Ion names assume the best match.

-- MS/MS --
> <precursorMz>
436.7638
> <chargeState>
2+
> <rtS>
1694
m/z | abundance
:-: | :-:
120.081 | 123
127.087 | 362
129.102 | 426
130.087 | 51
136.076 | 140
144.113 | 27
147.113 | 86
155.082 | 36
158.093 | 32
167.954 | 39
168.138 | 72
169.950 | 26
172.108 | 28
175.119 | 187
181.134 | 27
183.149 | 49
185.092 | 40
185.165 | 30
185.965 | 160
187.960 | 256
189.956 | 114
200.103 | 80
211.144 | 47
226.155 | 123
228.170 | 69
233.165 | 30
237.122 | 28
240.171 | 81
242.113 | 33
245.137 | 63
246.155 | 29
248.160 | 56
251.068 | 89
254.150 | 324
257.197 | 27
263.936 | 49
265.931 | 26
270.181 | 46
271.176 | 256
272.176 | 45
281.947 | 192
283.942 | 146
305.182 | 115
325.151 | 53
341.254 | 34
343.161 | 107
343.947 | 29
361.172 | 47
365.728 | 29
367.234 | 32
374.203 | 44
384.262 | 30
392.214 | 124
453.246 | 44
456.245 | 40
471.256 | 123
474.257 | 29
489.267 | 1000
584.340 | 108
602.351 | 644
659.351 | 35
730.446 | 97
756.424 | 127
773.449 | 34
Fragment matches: 489.267 y5 | 602.351 y6 | 129.102 y1-H2O | 254.150 b2-NH3 | 271.176 b2 | 756.424 y7-NH3 | 392.214 y4 | 471.256 y5-H2O | 305.182 y3 | 584.340 y6-H2O | 343.161 internal PSGT | 147.113 y1 | 245.137 y5 2+ | 248.160 y2 | 130.087 y1-NH3 | 183.149 internal LP-CO | 211.144 internal LP | 374.203 y4-H2O | 185.092 internal PS | 773.449 y7 | 242.113 internal PSG | 367.234 b3-NH3 | 384.262 b3
Interpretation: VK(+43.01)LPSGTK
ID confidence: leaning
Runners-up: (+43.01)-VKLPSGTK, doubtful
Positional isomers that this scan does not fully resolve.
Protein match: Ribosomal protein L8 (PTSG_08018, F2UHR9); Location: 148-155; Protein's organism: Salpingoeca rosetta

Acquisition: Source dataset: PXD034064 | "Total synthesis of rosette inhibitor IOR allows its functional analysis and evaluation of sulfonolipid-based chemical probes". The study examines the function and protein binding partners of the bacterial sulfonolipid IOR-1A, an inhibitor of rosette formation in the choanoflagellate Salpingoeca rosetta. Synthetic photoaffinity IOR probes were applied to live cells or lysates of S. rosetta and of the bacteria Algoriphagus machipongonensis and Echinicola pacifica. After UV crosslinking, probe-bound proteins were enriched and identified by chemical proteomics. The proteins were cleaved with trypsin.